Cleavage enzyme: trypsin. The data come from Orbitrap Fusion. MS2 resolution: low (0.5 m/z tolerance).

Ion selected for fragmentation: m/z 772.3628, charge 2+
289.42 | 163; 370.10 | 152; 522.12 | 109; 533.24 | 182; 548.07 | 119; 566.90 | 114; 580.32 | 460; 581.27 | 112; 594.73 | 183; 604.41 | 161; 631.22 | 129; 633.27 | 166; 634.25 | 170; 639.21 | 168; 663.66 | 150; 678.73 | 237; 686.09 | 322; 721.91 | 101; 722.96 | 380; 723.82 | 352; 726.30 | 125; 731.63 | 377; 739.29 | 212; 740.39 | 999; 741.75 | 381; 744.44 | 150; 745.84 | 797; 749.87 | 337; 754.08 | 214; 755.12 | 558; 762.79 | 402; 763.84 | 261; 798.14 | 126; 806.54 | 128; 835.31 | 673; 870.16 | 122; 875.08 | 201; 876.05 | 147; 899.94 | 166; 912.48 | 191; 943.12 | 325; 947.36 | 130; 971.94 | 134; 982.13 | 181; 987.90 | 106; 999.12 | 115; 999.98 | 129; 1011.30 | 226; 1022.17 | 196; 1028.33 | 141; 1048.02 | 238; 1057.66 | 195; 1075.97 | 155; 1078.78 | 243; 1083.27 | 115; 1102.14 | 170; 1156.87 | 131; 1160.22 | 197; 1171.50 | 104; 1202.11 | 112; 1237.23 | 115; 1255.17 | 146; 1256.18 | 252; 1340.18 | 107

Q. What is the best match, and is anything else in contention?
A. LASIHM(+15.99)ENVEDNR
Confidence: confident

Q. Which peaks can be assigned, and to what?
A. 522.12 (b5); 533.24 (y4); 580.32 (y9 2+); 745.84 (y6); 798.14 (b7); 875.08 (y7); 1011.30 (b9); 1022.17 (y8); 1237.23 (b11-H2O); 1255.17 (b11 or y10-NH3)

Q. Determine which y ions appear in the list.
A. y4, y6, y7, y8 and y9.

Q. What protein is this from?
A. Fructose-bisphosphate aldolase (KP509_13G046200, A0A8T2TD91), residues 39 to 51.

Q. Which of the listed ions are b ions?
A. b5, b7 and b9.